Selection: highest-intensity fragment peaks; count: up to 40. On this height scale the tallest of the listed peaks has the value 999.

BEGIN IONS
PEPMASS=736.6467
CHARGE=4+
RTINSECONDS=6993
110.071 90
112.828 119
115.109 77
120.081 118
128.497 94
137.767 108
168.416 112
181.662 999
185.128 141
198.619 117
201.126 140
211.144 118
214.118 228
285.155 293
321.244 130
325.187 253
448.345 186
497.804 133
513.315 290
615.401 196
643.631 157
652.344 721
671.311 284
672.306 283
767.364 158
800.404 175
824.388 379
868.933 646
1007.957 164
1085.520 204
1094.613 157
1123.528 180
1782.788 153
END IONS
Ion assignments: 110.071 is imm. H, 120.081 is imm. F, 185.128 is int AL, 201.126 is y2-NH3, 211.144 is int PL, 214.118 is b2, 285.155 is b3, 325.187 is int GLPG, 652.344 is y6, 767.364 is y7, 824.388 is y8, 868.933 is y18^2, 1094.613 is b12, 1123.528 is y11
Potential peptides:
  VNAAPLITGTVGLPGVAAAFDALGDPEAHAK: 0.90
PTMs: none
Chemical formula: C132H211N35O41
Calculated monoisotopic mass: 2942.5502 Da
Precursor mass error: +2.6 ppm
Share of listed intensity explained: 48%
Bond coverage: 8 of 30
Protein: Possible dehydrogenase (Rv3726, O69693)
Protein's organism: Mycobacterium tuberculosis
Precursor neutral mass: 2942.558 Da
Order not shown by the fragments: V1-N2, A4-G12, P14-F20, D21-L23, P26-K31

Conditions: The analysed material came from Mycobacterium tuberculosis H37Rv. Proteins were proteolysed with trypsin. Acquisition instrument: Orbitrap Eclipse.